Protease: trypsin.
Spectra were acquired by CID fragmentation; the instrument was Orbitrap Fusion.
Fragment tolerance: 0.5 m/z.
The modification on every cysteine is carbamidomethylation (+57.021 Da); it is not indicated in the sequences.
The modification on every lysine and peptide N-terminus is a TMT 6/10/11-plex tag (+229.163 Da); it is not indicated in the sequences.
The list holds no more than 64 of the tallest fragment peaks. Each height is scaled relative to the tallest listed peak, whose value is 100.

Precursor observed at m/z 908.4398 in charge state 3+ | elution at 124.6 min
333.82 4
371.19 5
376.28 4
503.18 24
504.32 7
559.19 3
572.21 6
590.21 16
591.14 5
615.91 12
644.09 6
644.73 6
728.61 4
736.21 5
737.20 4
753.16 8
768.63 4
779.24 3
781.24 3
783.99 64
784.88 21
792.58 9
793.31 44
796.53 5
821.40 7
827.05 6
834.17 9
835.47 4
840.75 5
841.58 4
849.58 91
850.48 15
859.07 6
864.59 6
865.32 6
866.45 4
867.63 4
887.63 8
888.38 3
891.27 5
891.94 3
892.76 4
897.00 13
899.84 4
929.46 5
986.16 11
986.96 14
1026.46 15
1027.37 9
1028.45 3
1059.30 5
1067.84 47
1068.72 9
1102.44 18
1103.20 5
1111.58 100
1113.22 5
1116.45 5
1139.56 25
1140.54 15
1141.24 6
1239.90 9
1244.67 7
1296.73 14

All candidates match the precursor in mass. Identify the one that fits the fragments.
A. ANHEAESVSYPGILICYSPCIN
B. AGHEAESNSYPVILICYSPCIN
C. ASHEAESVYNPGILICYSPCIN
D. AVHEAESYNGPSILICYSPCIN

It's D: AVHEAESYNGPSILICYSPCIN.

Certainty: 99%
Peak annotations: 333.82 b4^2; 503.18 y4; 504.32 y4 13C; 572.21 y5-H2O; 590.21 y5; 591.14 y5 13C; 615.91 b9^2; 753.16 y6; 783.99 b13-H2O^2; 793.31 b13^2; 849.58 b14^2; 897.00 b15-H2O^2; 986.16 b16^2; 1026.46 y8; 1027.37 y8 13C; 1067.84 b17^2; 1102.44 b18-H2O^2 or b18-NH3^2; 1116.45 b8; 1139.56 y9; 1140.54 y9 13C; 1239.90 b20^2